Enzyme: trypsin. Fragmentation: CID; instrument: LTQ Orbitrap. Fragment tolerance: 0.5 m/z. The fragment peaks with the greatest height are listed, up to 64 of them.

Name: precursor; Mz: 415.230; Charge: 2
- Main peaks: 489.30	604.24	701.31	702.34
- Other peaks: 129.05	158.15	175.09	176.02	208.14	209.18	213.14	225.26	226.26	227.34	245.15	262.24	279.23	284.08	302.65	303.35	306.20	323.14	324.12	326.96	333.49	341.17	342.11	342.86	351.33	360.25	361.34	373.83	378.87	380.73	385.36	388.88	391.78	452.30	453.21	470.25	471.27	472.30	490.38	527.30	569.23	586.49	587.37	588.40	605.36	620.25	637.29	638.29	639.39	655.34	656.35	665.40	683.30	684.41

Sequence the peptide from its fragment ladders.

The neutral mass of the precursor (m/z 415.230, 2+) is 828.445 Da.

y ions in order from the C-terminus, measured from water plus a proton (19.018):
y1 175.09: +156.07 = R
y3 360.25: +185.16 = perhaps A + N, or G + K/Q (order unknown)
y4 489.30: +129.05 = E
y5 604.24: +114.94 = D
y6 701.31: +97.07 = P
Mass difference, last y ion to MH+: 128.14 = K/Q

b ions read from the N-terminal end; the starting point is a proton (1.007):
b2 226.26: +225.25 = perhaps K/Q + P (order unknown)
b3 341.17: +114.91 = D
b ion 527.30: +186.13 = perhaps W, or A + D, or E + G, or S + V (order unknown)
b ion 655.34: +128.04 = K/Q
Final b -> MH+ less water: 156.10 = R

Across the two ladders, b 527.30 to the complement of y 360.25: 57.09 = G

The matched peptide reads KPDEGKR and has a calculated mass of 828.445 Da. The steps do not tell K from Q, so the letters chosen there are not shown by the ladders.

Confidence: 0.99
Labelled peaks:
- y6, 701.31
- y4, 489.30
- y6 M+1, 702.34
- y5, 604.24
- y6^2, 351.33
- y1, 175.09
- b6, 655.34
- b6-NH3, 638.29
- y5-NH3, 587.37
- y3, 360.25
- b2, 226.26
- b2-NH3, 209.18
- b3-H2O, 323.14
- y4 M+1, 490.38
- y5 M+1, 605.36
- b3, 341.17
- y6-H2O, 683.30
- b2-H2O, 208.14
- y4-H2O, 471.27
- y5^2, 302.65
- b6 M+1, 656.35
- b6-H2O, 637.29
- b6-NH3 M+1, 639.39
- b5, 527.30
- y5-NH3 M+1, 588.40
- b4-NH3, 453.21
- y3 M+1, 361.34